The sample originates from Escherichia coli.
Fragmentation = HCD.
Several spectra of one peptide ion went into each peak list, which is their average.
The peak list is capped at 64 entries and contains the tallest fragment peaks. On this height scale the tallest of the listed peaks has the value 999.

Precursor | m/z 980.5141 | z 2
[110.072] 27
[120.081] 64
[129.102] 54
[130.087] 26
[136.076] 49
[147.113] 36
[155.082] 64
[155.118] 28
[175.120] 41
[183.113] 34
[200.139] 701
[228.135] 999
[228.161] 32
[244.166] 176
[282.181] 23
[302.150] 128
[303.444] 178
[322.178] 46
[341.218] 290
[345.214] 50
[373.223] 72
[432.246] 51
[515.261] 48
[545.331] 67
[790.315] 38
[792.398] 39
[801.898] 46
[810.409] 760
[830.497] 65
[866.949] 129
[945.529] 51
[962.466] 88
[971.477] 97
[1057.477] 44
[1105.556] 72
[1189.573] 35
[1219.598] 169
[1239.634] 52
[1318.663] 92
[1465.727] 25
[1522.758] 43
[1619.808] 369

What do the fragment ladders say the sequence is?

The uncharged mass of the precursor at m/z 980.5141 (2+) is 1959.014 Da.

y series (read from the C-terminus; start 19.018, water plus a proton):
y1 147.113: +128.095 = K
y2 244.166: +97.053 = P
y3 345.214: +101.048 = T
y4 432.246: +87.032 = S
y5 545.331: +113.085 = L/I
y? 830.497: +285.166 = a mass that would fit V + W
y? 945.529: +115.032 = D
y? 1105.556: +160.027 = a mass that would fit C + G
y? 1219.598: +114.042 = N
y? 1318.663: +99.065 = V
y? 1465.727: +147.064 = F
y? 1522.758: +57.031 = G
y? 1619.808: +97.050 = P
From the final y ion to the whole peptide (MH+): 340.21 = a gap, left open

b ions in order from the N-terminus, measured from a proton (1.007):
b2 228.135: +227.128 = a mass that would fit A + R, or L/I + N, or Q + V
b3 341.218: +113.083 = L/I

What the steps support is {227.128}LPGFVN{160.027}D{285.166}LSTPK; they leave the rest open. L is written for L/I.

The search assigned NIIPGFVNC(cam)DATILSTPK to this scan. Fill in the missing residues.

227.128 = NI (calculated 227.127)
160.027 = C(cam) (calculated 160.031)
285.166 = ATI (calculated 285.169)
Peptide mass: 1959.014 Da (calculated).

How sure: high
Ion assignments: 228.135 = b2; 810.409 = y15^2+; 200.139 = a2; 1619.808 = y15; 341.218 = b3; 244.166 = y2; 1219.598 = y11; 866.949 = y16^2+; 302.150 = int PGF; 1318.663 = y12; 1105.556 = y10; 545.331 = y5; 830.497 = y8; 155.082 = int PG; 120.081 = immonium F; 129.102 = y1-H2O; 945.529 = y9; 432.246 = y4; 345.214 = y3; 515.261 = int PGFVN; 801.898 = y15-NH3^2+; 1522.758 = y14; 147.113 = y1; 130.087 = y1-NH3; 1465.727 = y13